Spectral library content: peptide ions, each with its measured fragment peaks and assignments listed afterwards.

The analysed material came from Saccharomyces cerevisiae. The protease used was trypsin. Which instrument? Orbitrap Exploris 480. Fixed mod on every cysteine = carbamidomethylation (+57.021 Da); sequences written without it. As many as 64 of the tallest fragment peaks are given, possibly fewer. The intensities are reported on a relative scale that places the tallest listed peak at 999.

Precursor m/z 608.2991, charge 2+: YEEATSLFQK
120.082   118 (F immonium)
129.102   148 (y1-H2O)
136.076   999 (Y immonium)
159.158   92
212.617   369
212.637   109
257.161   95 (y2-H2O)
265.118   717 (a2)
293.114   330 (b2)
302.338   134
302.372   184
422.238   178 (y3)
500.806   97
622.354   98 (y5)
723.416   130 (y6)
794.447   151 (y7)
868.047   113
923.474   216 (y8)
Probability correct: 99%